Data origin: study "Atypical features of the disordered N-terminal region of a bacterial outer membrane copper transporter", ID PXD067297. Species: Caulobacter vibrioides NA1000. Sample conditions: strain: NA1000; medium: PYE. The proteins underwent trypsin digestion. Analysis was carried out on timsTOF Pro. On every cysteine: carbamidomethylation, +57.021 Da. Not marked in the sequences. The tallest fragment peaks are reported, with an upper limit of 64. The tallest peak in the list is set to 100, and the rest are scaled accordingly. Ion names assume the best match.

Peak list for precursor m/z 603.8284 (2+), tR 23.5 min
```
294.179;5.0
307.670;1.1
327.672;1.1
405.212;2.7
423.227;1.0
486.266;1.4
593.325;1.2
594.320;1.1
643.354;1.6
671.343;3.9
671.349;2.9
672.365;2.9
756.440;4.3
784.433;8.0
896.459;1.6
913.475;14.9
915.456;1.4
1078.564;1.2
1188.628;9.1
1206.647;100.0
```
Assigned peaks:
ion	m/z
y2	294.179
y3	423.227
y5	593.325
b4	486.266
b5^2+	307.670
b6	671.349
b7	784.433
b8	913.475
y3-H2O	405.212
b8-NH3	896.459
a6	643.354
a7	756.440
precursor	1206.647
Shortlist:
1. RLSEQGIEFK - confident
PTMs: none; Formula: C53H87N15O17; Monoisotopic mass: 1205.6404 Da; Intensity explained: 88%; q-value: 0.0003; From protein: ABC transporter ATP-binding protein (CCNA_03483, A0A0H3CCD9); Residues: 284-293; Protein's organism: Caulobacter vibrioides; Precursor neutral mass: 1205.642 Da; Stretches of unproven order: R1-E4, F9-K10